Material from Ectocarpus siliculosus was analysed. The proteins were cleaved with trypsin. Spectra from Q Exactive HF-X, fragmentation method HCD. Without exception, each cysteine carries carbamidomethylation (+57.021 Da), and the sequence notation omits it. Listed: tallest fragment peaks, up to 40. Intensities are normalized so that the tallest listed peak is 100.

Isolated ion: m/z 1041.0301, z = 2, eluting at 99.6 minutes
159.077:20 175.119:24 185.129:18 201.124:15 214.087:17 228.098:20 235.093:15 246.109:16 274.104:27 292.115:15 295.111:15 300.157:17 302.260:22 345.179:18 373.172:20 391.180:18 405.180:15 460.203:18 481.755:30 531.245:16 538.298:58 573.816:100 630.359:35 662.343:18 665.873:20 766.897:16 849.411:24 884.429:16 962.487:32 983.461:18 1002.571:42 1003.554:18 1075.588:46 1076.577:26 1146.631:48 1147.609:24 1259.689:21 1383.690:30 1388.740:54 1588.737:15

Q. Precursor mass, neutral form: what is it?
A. 2080.046 Da, the result of (m/z minus 1.00728) times 2.

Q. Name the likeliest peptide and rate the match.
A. M[Oxidation]EKPLYALLALADSASVGTD (99%)

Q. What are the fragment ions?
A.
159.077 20 internal-SA
175.119 24 unknown
185.129 18 internal-AL
201.124 15 unknown
214.087 17 unknown
228.098 20 internal-SAS-H2O
235.093 15 y2+
246.109 16 internal-SAS
274.104 27 y3-H2O+
292.115 15 y3+
295.111 15 unknown
300.157 17 internal-LAD
302.260 22 unknown
345.179 18 internal-SASV
373.172 20 y4-H2O+
391.180 18 y4+
405.180 15 b3+
460.203 18 y5-H2O+
481.755 30 unknown
531.245 16 y6-H2O+
538.298 58 unknown
573.816 100 b10++
630.359 35 b11++
662.343 18 unknown
665.873 20 b12++
766.897 16 b14++
849.411 24 b7+
884.429 16 unknown
962.487 32 b8+
983.461 18 unknown
1002.571 42 unknown
1003.554 18 unknown
1075.588 46 b9+
1076.577 26 unknown
1146.631 48 b10+
1147.609 24 unknown
1259.689 21 b11+
1383.690 30 unknown
1388.740 54 unknown
1588.737 15 unknown

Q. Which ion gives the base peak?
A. You are looking at b10++ at m/z 573.816, which corresponds to the first 10 residues (MEKPLYALLA), charge 2+.